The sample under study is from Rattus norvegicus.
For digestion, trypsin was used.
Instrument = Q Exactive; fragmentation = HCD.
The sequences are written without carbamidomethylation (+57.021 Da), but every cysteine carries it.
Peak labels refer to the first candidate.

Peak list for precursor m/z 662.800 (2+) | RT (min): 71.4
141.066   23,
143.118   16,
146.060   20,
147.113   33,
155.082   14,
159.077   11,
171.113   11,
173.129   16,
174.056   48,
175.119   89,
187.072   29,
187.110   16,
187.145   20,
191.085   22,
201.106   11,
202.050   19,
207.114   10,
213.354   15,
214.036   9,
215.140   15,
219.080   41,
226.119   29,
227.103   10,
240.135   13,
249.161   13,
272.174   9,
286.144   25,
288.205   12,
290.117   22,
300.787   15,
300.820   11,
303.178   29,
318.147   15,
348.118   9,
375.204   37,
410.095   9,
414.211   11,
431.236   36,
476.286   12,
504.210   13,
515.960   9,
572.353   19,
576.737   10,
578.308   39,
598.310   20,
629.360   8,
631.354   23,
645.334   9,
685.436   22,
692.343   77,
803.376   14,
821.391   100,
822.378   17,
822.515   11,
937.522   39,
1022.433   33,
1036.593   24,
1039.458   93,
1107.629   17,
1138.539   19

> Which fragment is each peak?
y1 +R 175.12 | y2 +Q 303.18 | y3 +Q 431.24 | y4 +F 578.31 | y5 +N 692.34 | y6 +E 821.39 | y7 +W[Dioxidation] 1039.46 | y8 +V 1138.54 | b2 +AD 187.07 | b3 +V 286.14 | b4 +W[Dioxidation] 504.21 | b8 1022.43 | y3-17 414.21 | y6-18 803.38 | a2 159.08 | internal VW[Dioxidation] 318.15 | internal W[Dioxidation]E 348.12

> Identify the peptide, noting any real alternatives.
ADVW[Dioxidation]ENFQQR (90%)

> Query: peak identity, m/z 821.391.
m/z 821.391 is assigned as y6, that is, the last 6 residues (ENFQQR), charge 1+.

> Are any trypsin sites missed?
There are none.